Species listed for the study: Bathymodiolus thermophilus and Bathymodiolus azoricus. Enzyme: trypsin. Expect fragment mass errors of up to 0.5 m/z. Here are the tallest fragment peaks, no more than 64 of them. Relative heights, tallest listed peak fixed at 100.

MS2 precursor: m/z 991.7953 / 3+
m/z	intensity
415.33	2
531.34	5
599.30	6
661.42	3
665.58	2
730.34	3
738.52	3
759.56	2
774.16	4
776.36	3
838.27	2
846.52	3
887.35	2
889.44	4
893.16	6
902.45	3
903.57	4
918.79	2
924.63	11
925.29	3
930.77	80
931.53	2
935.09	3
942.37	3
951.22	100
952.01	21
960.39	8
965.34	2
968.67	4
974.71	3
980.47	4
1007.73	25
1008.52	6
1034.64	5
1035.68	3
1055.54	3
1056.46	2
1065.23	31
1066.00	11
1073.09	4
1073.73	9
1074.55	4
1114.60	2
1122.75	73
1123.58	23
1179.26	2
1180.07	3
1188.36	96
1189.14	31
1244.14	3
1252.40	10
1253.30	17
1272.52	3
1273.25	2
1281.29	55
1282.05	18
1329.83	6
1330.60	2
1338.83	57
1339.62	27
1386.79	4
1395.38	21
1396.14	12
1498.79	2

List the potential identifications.
AILDGEMDDLPEQAFYMMGSIDEVRK
Confidence: high
Runners-up: none

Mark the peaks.
- 531.34: y4
- 599.30: b6
- 730.34: b7
- 738.52: y12 2+
- 759.56: y6
- 774.16: y13 2+
- 846.52: y7
- 902.45: y15 2+
- 903.57: y8
- 924.63: y24-H2O 3+
- 930.77: y24 3+
- 951.22: y16 2+
- 960.39: b9
- 1007.73: y17 2+
- 1034.64: y9
- 1035.68: y9 isotope
- 1065.23: y18 2+
- 1073.73: b10
- 1074.55: b10 isotope
- 1122.75: y19 2+
- 1188.36: y20 2+
- 1252.40: y21 2+
- 1281.29: y22 2+
- 1338.83: y23 2+
- 1395.38: y24 2+
- 1498.79: b14

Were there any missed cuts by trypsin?
The peptide has 1, after R25.